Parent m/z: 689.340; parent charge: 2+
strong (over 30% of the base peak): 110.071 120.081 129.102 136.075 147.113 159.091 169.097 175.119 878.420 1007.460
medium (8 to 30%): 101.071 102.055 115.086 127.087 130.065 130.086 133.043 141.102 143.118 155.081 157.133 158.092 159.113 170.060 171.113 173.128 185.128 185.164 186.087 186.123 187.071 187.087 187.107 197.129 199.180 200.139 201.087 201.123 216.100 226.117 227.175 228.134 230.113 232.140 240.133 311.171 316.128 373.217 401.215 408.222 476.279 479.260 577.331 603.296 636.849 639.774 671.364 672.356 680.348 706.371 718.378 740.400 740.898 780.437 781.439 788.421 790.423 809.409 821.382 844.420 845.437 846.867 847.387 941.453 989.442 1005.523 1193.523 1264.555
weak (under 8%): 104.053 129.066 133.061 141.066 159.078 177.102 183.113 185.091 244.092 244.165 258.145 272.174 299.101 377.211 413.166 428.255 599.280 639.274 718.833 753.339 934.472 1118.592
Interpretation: LAWEGN[Deamidated]ETVTTR
Reliability: almost certain
Calculated mass: 1376.6572 Da | Explained intensity: 26% | Bond coverage: 8 of 11 | Taxon: Mus musculus | Residues the ladder does not order: L1-A2, G5-N6
Assignments: y1 = 175.119 | y3 = 377.211 | y4 = 476.279 | y5 = 577.331 | y6 = 706.371 | y8 = 878.420 | y9 = 1007.460 | y10 = 1193.523 | b2 = 185.128 | y1-NH3 = 158.092 | y9-H2O = 989.442 | a2 = 157.133 | imm. E = 102.055 | imm. W = 159.091

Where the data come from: The analysed material came from Mus musculus. The digesting enzyme was trypsin. The peptide ions were fragmented by HCD; the mass spectrometer was Q Exactive Plus.